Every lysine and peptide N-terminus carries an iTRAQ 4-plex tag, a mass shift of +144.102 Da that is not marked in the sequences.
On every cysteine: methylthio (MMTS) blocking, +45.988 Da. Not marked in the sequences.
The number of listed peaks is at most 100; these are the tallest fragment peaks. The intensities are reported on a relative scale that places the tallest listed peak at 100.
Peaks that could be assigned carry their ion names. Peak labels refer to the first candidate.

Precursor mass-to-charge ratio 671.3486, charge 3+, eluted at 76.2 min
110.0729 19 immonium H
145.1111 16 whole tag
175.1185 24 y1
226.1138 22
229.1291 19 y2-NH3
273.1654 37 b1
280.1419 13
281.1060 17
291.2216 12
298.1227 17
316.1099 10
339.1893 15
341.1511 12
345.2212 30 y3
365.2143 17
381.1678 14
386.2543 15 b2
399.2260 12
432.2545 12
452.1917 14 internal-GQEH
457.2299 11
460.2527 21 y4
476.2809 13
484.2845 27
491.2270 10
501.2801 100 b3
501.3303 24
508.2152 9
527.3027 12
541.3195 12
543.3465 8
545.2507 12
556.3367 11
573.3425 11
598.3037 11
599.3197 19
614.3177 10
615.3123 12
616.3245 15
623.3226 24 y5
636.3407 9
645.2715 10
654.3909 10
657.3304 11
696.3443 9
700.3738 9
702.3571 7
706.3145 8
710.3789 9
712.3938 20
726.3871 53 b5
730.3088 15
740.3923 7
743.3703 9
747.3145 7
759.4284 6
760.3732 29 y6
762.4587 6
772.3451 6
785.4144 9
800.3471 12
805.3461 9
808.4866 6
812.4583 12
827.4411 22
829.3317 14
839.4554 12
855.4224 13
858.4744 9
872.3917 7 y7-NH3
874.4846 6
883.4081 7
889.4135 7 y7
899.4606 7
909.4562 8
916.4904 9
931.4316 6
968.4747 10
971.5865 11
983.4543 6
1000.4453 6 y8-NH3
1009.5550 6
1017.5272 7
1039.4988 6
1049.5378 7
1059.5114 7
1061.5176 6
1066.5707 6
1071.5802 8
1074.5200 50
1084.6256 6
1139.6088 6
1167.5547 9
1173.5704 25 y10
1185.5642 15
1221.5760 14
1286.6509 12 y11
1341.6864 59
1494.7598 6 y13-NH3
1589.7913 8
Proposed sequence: QLDPQIVGQEHYDVAR (confidence 99%)
Modified residues: only the fixed ones; Elemental formula: C85[13C]3H138N25[15N]O28; Precursor mass error: -0.3 ppm; Cleavages seen: 11 of 15; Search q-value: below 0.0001; Protein match: ATP synthase subunit beta (atpD, A0A2W1K1F3); Position in protein: 350-365; Protein's organism: Acidithiobacillus ferrooxidans

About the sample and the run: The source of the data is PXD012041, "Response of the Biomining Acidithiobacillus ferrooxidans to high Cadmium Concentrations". Species: Acidithiobacillus ferrooxidans ATCC 53993. Conditions of this sample: strain: ATCC 53993; material: cells; itraq mix: control (114), adapted to 100 mM CdSO4 (115), 60 min shock in 75 mM CdSO4 (116). Peptides were generated by digestion with trypsin. Recorded on TripleTOF 5600.